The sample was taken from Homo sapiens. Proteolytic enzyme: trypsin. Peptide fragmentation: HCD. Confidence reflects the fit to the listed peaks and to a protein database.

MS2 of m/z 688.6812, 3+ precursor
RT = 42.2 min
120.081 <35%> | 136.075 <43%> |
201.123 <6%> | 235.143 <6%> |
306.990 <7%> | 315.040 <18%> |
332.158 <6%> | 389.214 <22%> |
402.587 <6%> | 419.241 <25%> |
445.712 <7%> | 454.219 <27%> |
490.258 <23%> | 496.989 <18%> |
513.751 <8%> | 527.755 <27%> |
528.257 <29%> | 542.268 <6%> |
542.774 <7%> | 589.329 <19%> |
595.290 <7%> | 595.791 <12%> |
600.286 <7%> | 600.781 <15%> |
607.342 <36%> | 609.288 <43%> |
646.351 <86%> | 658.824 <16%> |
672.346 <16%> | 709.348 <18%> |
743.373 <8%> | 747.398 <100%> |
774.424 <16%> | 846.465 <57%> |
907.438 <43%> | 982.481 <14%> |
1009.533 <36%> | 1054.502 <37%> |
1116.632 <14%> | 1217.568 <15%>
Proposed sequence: GQQHASVGAAFYVTGVTNQK isolated at M+1
Conf.: good, 90%
Competing matches: none in contention
PTMs: none
Explained intensity: 74%
Protein match: Angiomotin (AMOT, Q4VCS5)
Position in protein: 121-140
Protein's organism: Homo sapiens
Fragment matches: 120.081 [imm(F)]; 136.075 [imm(Y)]; 201.123 [int VT]; 389.214 [y3]; 445.712 [b10-17^2]; 454.219 [b10^2]; 490.258 [y4]; 527.755 [b11^2]; 528.257 [b11^2 13C]; 589.329 [y5]; 600.286 [b12-18^2]; 609.288 [b12^2]; 646.351 [y6]; 658.824 [b13^2]; 709.348 [b14^2]; 747.398 [y7]; 846.465 [y8]; 907.438 [b10]; 1009.533 [y9]; 1054.502 [b11]; 1217.568 [b12]